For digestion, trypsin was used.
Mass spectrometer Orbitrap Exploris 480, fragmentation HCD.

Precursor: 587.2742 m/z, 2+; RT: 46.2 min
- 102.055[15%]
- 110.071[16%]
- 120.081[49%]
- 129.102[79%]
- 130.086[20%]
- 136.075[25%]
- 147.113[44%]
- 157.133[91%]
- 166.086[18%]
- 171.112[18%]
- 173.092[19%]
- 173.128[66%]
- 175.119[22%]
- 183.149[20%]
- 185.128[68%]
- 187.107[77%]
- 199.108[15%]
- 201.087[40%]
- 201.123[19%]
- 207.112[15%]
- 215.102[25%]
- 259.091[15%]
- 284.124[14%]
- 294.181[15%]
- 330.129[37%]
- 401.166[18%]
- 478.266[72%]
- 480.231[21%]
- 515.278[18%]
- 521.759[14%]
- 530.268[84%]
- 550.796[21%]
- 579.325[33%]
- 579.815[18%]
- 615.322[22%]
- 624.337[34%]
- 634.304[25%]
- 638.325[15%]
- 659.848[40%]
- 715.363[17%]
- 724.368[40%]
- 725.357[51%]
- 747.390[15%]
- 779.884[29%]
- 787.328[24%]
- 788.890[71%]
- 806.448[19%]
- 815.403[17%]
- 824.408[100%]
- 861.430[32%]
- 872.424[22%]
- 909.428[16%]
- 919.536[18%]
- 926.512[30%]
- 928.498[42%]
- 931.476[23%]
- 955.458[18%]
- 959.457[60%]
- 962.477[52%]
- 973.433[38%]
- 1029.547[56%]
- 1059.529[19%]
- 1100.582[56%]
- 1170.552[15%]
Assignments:
m/z 120.081: imm. F
m/z 136.075: imm. Y
m/z 175.119: y1
m/z 187.107: a2
m/z 215.102: b2
m/z 284.124: b3-H2O
m/z 480.231: y8 2+
m/z 638.325: y5
m/z 725.357: y6
m/z 872.424: y7
m/z 959.457: y8
Rank 1: DVSFSYDGKR 90%
PTMs: none
Elemental formula: C51H76N14O18
Calculated mass: 1172.5462 Da
Precursor error: -10.5 ppm
Bonds covered: 5 of 9
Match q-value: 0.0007
Residues the ladder does not order: D1-V2, Y6-K9
Probably co-isolated: IAEEAFATGKQHPSFK, charge 3, m/z 587.64; its peaks: y1 147.113, b2 185.128, y2 294.181, y4 478.266, y5 615.322, y8 928.498, y9 1029.547, y10 1100.582